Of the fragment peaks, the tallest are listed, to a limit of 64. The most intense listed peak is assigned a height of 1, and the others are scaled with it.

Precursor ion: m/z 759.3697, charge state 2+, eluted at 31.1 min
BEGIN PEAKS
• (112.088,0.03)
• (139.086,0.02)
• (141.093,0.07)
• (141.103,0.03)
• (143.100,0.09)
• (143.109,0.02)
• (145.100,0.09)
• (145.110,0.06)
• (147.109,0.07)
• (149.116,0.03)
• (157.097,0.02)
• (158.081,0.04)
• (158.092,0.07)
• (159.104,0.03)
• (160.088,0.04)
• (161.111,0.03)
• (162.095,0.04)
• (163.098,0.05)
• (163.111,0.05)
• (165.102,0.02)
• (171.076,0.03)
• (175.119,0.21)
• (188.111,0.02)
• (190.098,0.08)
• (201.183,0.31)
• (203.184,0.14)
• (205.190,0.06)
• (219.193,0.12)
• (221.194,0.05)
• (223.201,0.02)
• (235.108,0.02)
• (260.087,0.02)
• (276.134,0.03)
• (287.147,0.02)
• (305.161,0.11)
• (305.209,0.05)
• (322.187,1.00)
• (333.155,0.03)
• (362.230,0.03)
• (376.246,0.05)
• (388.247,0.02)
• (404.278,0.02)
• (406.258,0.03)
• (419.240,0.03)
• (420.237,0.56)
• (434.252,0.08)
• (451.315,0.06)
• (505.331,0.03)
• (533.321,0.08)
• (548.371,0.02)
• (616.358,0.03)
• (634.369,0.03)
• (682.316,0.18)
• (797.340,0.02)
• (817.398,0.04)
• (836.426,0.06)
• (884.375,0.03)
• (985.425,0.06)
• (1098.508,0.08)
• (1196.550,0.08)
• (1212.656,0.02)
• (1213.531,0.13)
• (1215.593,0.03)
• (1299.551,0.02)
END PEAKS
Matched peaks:
- 322.187: y2
- 420.237: b1
- 175.119: y1
- 682.316: y6
- 305.161: y2-NH3
- 1196.550: b9
- 1098.508: y10
- 533.321: b2
- 158.092: y1-NH3
- 836.426: b5
- 985.425: y9
- 884.375: y8
- 112.088: immonium R-NH3
- 505.331: a2
- 634.369: b3
- 616.358: b3-H2O
- 260.087: internal-SGD
- 797.340: y7
Plausible peptides: {"[+304.2054]-DITSDTSGDFR": 0.99}
Molecular formula: C56[13C]7H100N17[15N]O25 | Error: -4.2 ppm | Explained intensity: 53% | Bonds covered: 7 of 10 | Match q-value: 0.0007 | Protein: Annexin A1 (ANXA1, P04083) | Species: Homo sapiens | Neutral mass: 1516.725 Da

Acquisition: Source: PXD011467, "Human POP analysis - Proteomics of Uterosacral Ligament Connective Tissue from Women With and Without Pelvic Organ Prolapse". The sample material stems from Homo sapiens. The study looks for proteins that differ in uterosacral ligament connective tissue between women with pelvic organ prolapse and control women. Tissue from four prolapse patients and four controls was labelled with iTRAQ, and the labelled samples were pooled and analysed together; candidates were checked by western blot. Conditions of this sample: material: uterosacral ligament connective tissue. Protease for the digest: trypsin. Recorded on Q Exactive.